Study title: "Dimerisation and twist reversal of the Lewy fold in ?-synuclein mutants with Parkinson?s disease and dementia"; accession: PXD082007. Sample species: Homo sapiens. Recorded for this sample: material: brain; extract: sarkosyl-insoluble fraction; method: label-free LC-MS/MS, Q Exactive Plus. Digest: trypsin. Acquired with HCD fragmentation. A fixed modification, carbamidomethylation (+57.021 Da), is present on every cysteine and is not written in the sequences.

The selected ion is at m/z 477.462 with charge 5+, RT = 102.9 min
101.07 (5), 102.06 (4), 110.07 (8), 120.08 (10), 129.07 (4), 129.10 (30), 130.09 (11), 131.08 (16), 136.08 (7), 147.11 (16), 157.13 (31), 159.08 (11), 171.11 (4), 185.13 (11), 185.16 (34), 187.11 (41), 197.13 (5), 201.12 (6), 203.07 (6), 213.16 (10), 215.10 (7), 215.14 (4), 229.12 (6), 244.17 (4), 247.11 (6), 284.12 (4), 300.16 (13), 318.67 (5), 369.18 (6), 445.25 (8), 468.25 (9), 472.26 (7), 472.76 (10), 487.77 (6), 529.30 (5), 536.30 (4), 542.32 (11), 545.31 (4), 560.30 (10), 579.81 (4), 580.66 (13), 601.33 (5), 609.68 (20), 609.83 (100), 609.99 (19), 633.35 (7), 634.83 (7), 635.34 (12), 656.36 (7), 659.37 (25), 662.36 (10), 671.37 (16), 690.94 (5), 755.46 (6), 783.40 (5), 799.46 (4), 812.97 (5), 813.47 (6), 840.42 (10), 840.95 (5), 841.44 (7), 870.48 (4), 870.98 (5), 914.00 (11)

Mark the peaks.
147.11: y1 +K
671.37: y6
799.46: y7 +K
690.94: y12 2+
755.46: y13 2+ +E
812.97: y14 2+ +D
542.32: y14 3+
870.48: y15 2+ +D
580.66: y15 3+
914.00: y16 2+ +S
633.35: y17 3+ +A
662.36: y18 3+ +S
185.13: b2 +AL
300.16: b3 +D
129.10: y1-H2O
130.09: y1-NH3
468.25: b5-H2O
157.13: a2
101.07: Q immonium
102.06: E immonium
813.47: y14 2+ isotope
870.98: y15 2+ isotope

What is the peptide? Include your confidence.
ALDVSASDDEIARLKKPDQAIK (secure, 99%)

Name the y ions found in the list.
y1, y6, y7, y12, y13, y14, y15, y16, y17 and y18.

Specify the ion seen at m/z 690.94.
The peak at m/z 690.94 is assigned to y12 2+, which represents the last 12 residues (IARLKKPDQAIK), charge 2+.

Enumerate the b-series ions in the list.
b2 and b3.